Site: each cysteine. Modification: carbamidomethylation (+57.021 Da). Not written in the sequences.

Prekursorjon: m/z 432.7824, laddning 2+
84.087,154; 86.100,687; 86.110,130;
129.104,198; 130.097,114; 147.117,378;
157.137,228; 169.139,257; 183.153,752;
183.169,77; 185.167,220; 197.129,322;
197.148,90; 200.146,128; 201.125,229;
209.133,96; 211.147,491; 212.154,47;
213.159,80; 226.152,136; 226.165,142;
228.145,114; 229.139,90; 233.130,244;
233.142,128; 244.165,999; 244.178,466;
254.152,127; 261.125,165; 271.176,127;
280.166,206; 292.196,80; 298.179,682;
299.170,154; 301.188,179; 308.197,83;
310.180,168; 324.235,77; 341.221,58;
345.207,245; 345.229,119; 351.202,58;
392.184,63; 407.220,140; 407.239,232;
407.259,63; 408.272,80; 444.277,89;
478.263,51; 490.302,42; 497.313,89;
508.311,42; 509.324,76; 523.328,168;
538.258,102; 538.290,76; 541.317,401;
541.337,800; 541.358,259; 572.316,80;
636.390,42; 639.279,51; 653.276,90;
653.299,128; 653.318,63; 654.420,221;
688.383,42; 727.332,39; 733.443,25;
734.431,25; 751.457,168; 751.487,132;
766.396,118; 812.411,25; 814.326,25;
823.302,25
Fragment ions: 244.165 y2; 345.207 y3; 444.277 y4; 541.337 y5; 271.176 y5^2; 654.420 y6; 751.457 y7; 211.147 b2; 129.104 y1-H2O; 523.328 y5-H2O; 734.431 y7-NH3; 280.166 PVT-H2O internal; 298.179 PVT internal; 308.197 PLP internal; 508.311 PLPVT internal
First choice: IPLPVTPK (very strong)
Mods: none
Calculated monoisotopic mass: 863.5480 Da
Intensity explained: 33%
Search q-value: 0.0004

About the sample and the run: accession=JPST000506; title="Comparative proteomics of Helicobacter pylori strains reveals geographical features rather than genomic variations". Conditions of this sample: organism: Helicobacter pylori. The proteins underwent trypsin digestion.